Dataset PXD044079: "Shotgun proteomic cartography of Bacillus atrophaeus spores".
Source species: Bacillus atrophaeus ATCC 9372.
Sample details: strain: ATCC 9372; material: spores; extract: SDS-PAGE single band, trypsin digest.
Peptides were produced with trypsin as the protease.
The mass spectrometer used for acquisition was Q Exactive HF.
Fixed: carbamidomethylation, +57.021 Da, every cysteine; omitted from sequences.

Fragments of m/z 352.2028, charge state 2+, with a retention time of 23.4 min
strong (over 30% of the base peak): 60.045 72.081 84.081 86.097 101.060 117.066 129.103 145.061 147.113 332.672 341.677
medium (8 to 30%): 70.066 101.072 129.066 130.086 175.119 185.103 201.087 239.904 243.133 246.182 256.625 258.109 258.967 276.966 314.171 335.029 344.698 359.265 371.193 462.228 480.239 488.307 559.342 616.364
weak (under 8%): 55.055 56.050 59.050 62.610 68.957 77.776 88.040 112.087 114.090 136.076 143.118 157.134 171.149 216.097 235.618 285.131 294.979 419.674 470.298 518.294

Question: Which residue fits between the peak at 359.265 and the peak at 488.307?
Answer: The gap amounts to 129.042; the matching residue is glutamate (E) at residue mass 129.043.

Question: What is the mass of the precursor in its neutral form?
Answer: By the relation M = (m/z − 1.00728) × 2, M is 702.391 Da.

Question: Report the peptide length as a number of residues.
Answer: It contains 7 residues.

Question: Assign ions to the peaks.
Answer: y(1) = 147.11 | y(2) = 246.18 | y(3) = 359.27 | y(4) = 488.31 | y(5) = 559.34 | y(6) = 616.36 | b(2) = 145.06 | b(3) = 216.10 | y(1)-H2O = 129.10 | y(1)-NH3 = 130.09 | y(4)-H2O = 470.30 | a(1) = 60.05 | a(2) = 117.07 | internal GA-CO = 101.07 | internal GA = 129.07 | internal AE = 201.09 | internal EL = 243.13 | internal GAE = 258.11 | internal AEL = 314.17 | internal GAEL = 371.19 | imm(V) = 72.08 | imm(K-NH3) = 84.08 | imm(L/I) = 86.10

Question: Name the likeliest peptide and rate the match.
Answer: SGAELVK, 0.99

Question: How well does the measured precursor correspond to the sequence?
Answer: Error -0.2 ppm vs. calculated m/z 352.2029.

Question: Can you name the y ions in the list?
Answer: y1, y2, y3, y4, y5 and y6.

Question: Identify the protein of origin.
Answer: Stage V sporulation germinant protein (BATR1942_09975, A0ABM5LYZ0), residues 44 to 50.